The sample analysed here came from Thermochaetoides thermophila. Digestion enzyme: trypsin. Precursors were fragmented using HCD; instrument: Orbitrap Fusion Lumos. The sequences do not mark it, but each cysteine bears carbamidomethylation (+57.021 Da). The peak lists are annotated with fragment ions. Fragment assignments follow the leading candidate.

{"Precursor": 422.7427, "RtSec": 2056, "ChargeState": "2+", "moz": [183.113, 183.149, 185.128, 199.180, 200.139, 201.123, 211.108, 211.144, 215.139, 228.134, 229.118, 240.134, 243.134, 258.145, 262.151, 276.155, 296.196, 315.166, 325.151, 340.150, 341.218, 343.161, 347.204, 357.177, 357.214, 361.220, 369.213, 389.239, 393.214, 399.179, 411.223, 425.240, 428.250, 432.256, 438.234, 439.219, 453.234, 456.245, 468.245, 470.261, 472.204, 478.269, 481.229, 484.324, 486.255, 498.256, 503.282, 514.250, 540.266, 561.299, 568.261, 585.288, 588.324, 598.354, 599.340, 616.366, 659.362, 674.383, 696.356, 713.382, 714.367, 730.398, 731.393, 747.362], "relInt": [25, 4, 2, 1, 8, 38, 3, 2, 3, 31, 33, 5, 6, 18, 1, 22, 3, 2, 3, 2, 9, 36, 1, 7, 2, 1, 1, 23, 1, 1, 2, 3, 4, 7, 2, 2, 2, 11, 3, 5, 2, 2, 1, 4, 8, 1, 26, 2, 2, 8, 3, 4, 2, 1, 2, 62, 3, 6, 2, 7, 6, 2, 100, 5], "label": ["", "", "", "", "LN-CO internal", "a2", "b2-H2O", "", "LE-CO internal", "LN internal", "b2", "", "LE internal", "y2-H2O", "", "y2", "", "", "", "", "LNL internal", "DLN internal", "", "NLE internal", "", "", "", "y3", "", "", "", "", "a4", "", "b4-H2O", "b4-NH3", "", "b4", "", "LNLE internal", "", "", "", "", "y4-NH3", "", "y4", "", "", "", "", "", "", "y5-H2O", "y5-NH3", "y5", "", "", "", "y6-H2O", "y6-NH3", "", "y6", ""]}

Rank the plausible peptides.
LDLNLEK 98%

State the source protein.
DUF1640 domain-containing protein (CTHT_0072940, G0SHP9, Chaetomium thermophilum), residues 167 to 173.